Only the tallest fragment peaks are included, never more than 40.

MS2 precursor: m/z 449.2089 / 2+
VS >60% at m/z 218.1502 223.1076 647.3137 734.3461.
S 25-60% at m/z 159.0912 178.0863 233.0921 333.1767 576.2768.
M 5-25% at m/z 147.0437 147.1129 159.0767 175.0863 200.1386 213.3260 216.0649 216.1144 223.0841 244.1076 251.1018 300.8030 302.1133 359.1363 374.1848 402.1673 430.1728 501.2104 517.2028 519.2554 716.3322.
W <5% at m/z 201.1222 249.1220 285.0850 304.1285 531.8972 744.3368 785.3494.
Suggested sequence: YSAGWDAK [99%]
PTMs: none
Molecular formula: C41H56N10O13
Error: +0.5 ppm
Matched intensity: 83%
Residues whose order the peaks leave open: none
Identified fragments:
147.1129	y1
159.0767	int SA
159.0912	W immonium
200.1386	y2-H2O
201.1222	y2-NH3
216.1144	int GW-CO
218.1502	y2
223.1076	a2
233.0921	b2-H2O
244.1076	int GW
251.1018	b2
302.1133	int WD
304.1285	b3-H2O
333.1767	y3
359.1363	int GWD
430.1728	int AGWD
519.2554	y4
576.2768	y5
647.3137	y6
716.3322	y7-H2O
734.3461	y7

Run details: Taxonomy: Rattus norvegicus. The sample: strain: Sprague-Dawley; material: liver; treatment: disulfiram; dose: 100 mg/kg body weight; medium: standard diet; time: 12 weeks. The peptides come from proteins digested with trypsin. Mass spectrometer: Q Exactive. Fragmentation method: HCD.